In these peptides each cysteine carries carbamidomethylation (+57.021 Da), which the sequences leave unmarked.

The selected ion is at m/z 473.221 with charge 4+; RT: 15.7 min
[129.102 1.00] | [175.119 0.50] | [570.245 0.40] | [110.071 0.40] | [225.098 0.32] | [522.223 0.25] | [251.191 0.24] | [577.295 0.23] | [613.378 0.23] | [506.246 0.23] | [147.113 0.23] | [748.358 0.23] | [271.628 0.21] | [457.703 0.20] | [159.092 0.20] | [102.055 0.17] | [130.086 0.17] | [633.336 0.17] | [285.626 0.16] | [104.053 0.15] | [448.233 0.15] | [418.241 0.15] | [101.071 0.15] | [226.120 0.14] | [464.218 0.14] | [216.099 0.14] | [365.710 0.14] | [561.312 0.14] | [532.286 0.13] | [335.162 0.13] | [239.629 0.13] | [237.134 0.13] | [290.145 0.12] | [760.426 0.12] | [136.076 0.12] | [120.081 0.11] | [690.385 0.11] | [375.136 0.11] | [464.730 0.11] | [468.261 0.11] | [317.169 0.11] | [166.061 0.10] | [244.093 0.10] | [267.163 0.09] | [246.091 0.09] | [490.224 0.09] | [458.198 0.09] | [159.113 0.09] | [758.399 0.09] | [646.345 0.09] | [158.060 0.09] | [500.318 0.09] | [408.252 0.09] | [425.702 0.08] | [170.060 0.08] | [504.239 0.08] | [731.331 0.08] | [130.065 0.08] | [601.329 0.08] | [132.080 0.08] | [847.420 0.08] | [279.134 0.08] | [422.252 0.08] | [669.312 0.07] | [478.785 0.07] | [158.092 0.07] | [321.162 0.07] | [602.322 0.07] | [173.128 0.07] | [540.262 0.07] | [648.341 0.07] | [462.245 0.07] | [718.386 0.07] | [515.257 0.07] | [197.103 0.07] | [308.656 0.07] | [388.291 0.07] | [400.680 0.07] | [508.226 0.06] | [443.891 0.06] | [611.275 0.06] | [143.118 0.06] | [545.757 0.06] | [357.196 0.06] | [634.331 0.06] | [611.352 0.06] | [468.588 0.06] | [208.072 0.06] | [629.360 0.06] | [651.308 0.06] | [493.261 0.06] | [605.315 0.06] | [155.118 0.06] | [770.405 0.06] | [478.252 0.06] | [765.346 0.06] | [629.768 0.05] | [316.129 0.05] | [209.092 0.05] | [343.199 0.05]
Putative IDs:
#1 M[+15.9949]REHVMNEVDTNKDR	secure, 99%
Calculated mass: 1888.8520 Da | Intensity explained: 35% | Cleavages seen: 11 of 14 | Order taken from the database: M1-H4
Assigned peaks:
| m/z | ion |
|---|---|
| 102.055 | Imm-E |
| 104.053 | Imm-M |
| 110.071 | Imm-H |
| 158.092 | y1-NH3 |
| 175.119 | y1 |
| 285.626 | b4(2+) |
| 290.145 | y2 |
| 308.656 | y5-NH3(2+) |
| 317.169 | y5(2+) |
| 335.162 | b5(2+) |
| 375.136 | int MNE |
| 400.680 | b6(2+) |
| 418.241 | y3 |
| 457.703 | b7(2+) |
| 506.246 | b4-CH4SO |
| 515.257 | y4-NH3 |
| 522.223 | b8(2+) |
| 532.286 | y4 |
| 545.757 | y9(2+) |
| 570.245 | b4 |
| 605.315 | b5-CH4SO |
| 611.275 | y10(2+) |
| 633.336 | y5 |
| 651.308 | b5-H2O |
| 669.312 | b5 |
| 731.331 | y6-NH3 |
| 748.358 | y6 |
| 847.420 | y7 |

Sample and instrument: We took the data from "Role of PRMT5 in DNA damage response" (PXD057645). Organism of origin: Homo sapiens. The sample: treatment: untreated. Enzyme: trypsin. Instrument: Orbitrap Exploris 240, HCD.